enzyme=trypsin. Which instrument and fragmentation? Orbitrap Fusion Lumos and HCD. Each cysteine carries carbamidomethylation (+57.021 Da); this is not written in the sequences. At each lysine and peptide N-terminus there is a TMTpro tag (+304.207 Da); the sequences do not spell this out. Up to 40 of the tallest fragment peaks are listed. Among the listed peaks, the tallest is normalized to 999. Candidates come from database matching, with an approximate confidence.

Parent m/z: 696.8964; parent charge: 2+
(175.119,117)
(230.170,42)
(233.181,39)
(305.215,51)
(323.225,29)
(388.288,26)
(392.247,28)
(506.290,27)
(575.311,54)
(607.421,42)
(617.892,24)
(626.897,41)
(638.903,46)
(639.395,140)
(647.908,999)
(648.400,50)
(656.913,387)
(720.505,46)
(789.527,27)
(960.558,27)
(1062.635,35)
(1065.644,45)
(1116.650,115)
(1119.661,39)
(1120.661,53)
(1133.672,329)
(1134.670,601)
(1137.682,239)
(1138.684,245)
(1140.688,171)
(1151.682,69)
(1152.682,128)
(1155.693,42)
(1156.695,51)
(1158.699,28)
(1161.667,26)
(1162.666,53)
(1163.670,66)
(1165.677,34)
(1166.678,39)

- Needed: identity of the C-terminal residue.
  Lysine, written K.

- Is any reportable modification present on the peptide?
  Yes. Mods: phosphorylation on S4.

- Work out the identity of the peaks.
  305.215 (tag ion) | 392.247 (b1) | 506.290 (b3) | 575.311 (b4-H3PO4) | 607.421 (y2) | 647.908 (prec-H3PO4^2) | 720.505 (y3) | 789.527 (y4-H3PO4)

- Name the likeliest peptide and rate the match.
  SGGS(ph)IRK
Probability correct: 90%
Could also be: SGGS(ph)LRK, probability 5%
Mass alone cannot separate the I and L versions.